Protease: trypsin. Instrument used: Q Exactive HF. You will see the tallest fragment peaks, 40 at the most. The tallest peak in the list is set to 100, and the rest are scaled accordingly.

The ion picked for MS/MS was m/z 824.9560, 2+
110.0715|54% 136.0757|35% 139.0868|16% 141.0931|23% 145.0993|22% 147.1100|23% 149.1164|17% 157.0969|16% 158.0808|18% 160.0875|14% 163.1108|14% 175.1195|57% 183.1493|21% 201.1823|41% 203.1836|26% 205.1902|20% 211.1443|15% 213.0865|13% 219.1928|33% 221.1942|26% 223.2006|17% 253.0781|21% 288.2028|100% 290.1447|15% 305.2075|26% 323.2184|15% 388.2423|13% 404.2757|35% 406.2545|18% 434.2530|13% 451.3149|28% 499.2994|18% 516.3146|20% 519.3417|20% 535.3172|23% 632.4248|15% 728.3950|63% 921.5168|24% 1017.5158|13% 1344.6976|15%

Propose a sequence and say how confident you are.
[iTRAQ8plex]-TLISSDPDLDLR (near certain, 99%)

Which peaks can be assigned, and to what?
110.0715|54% [?] 136.0757|35% [?] 139.0868|16% [?] 141.0931|23% [?] 145.0993|22% [?] 147.1100|23% [?] 149.1164|17% [?] 157.0969|16% [?] 158.0808|18% [?] 160.0875|14% [?] 163.1108|14% [?] 175.1195|57% [y1] 183.1493|21% [?] 201.1823|41% [?] 203.1836|26% [?] 205.1902|20% [?] 211.1443|15% [?] 213.0865|13% [?] 219.1928|33% [?] 221.1942|26% [?] 223.2006|17% [?] 253.0781|21% [?] 288.2028|100% [y2] 290.1447|15% [?] 305.2075|26% [?] 323.2184|15% [?] 388.2423|13% [?] 404.2757|35% [?] 406.2545|18% [b1] 434.2530|13% [?] 451.3149|28% [?] 499.2994|18% [?] 516.3146|20% [y4] 519.3417|20% [b2] 535.3172|23% [?] 632.4248|15% [b3] 728.3950|63% [y6] 921.5168|24% [b6] 1017.5158|13% [?] 1344.6976|15% [?]

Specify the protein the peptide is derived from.
Putative ester hydrolase C11orf54-like isoform X1 (C7M84_023333, A0A423U463), residues 248 to 259 (other genes whose proteins hold it: 1).

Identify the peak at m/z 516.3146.
m/z 516.3146 is y4: the last 4 residues (LDLR), charge 1+.

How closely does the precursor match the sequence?
Calculation gives m/z 824.9566, hence an error of -0.7 ppm.